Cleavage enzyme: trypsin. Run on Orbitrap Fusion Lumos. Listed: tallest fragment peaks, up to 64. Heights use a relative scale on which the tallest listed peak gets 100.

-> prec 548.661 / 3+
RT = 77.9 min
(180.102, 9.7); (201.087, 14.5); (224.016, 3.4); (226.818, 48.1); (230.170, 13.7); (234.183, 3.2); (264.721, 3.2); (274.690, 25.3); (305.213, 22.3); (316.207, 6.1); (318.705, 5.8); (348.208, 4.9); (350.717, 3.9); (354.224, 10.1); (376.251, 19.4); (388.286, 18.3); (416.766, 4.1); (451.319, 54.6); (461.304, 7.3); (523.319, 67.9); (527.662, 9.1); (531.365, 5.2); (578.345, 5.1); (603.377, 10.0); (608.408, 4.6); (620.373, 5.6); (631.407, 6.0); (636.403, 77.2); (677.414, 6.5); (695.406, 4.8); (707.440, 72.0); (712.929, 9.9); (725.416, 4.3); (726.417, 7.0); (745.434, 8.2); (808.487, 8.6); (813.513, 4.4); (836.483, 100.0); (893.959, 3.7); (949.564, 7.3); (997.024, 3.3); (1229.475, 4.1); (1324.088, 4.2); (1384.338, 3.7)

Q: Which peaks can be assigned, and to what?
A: int(AE) at 201.087 | y2++ at 274.690 | intact tag at 305.213 | y3-CH4SO++ at 316.207 | y3++ at 348.208 | b1 at 376.251 | y1 at 451.319 | b2 at 523.319 | a3 at 608.408 | y3-CH4SO at 631.407 | b3 at 636.403 | y3 at 695.406 | b4 at 707.440 | y4 at 808.487 | b5 at 836.483 | b6 at 949.564

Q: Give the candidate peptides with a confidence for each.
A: (+304.21)-AFIAELM(+15.99)PK(+304.21)
Estimated probability: 99%
Close rivals: nothing close

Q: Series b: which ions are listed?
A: b1, b2, b3, b4, b5 and b6.

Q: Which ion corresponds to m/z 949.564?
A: That peak, m/z 949.564, is b6: the first 6 residues (AFIAEL), charge 1+.